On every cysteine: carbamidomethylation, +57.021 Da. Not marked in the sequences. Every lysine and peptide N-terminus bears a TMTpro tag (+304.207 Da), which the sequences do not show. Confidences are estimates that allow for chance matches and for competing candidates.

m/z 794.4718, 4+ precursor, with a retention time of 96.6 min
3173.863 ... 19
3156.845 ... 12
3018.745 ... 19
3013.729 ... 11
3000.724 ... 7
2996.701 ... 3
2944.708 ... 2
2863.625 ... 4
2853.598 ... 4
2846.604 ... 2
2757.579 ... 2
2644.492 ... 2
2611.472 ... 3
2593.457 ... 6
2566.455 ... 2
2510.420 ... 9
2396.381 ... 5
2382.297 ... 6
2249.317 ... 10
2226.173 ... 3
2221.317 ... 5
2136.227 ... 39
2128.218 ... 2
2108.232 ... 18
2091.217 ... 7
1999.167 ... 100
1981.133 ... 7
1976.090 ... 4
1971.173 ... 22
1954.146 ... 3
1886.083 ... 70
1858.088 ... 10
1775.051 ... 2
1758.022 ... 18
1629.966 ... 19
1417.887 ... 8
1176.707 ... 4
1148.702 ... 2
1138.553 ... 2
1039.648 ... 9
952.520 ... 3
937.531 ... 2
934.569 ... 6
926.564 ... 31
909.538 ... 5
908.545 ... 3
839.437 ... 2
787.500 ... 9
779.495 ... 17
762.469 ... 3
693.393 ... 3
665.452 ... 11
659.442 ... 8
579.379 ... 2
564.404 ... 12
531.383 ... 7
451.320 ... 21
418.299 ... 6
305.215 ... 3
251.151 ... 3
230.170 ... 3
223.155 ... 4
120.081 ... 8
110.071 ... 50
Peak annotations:
| m/z | ion |
|---|---|
| 451.320 | y1 +K |
| 564.404 | y2 +L |
| 665.452 | y3 +T |
| 779.495 | y4 +N |
| 926.564 | y5 +F |
| 1039.648 | y6 +I |
| 1176.707 | y7 +H |
| 2128.218 | y15 |
| 2644.492 | y19 |
| 2757.579 | y20 +I |
| 418.299 | b1 +L |
| 531.383 | b2 +I |
| 659.442 | b3 +Q |
| 787.500 | b4 +Q |
| 934.569 | b5 +F |
| 1148.702 | b7 +LT |
| 1417.887 | b9 +LR |
| 1629.966 | b11 +PD |
| 1758.022 | b12 +Q |
| 1886.083 | b13 +Q |
| 1999.167 | b14 +L |
| 2136.227 | b15 +H |
| 2249.317 | b16 +I |
| 2396.381 | b17 +F |
| 2510.420 | b18 +N |
| 2611.472 | b19 +T |
| 762.469 | y4-NH3 |
| 908.545 | y5-H2O |
| 909.538 | y5-NH3 |
| 2593.457 | b19-H2O |
| 1858.088 | a13 |
| 1971.173 | a14 |
| 2108.232 | a15 |
| 2221.317 | a16 |
| 223.155 | internal LH-CO |
| 251.151 | internal LH |
| 110.071 | immonium H |
| 120.081 | immonium F |
| 305.215 | intact tag |
First choice: LIQQFLTLRPDQQLHIFNTLK
Confidence: confident, 99%
Mods: only the fixed ones
Molecular formula: C135[13C]14H242N34[15N]4O37
Monoisotopic mass: 3173.8574 Da
Error: +0.2 ppm
Intensity explained: 81%
Cleavages seen: 18 of 20
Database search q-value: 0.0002
Protein match: Phosphatidate cytidylyltransferase 2 (Cds2, Q91XU8)
Position in protein: 407-427
Order taken from the database: L8-R9, P10-D11

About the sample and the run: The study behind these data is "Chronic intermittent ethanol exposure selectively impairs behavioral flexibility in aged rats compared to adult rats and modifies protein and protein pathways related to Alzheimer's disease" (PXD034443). The biological material was derived from Rattus norvegicus. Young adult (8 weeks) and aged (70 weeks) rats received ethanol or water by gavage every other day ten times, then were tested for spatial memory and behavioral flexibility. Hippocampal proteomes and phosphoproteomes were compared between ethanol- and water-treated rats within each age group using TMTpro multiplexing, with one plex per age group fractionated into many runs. Digestion was done with trypsin. Instrument used: Q Exactive HF.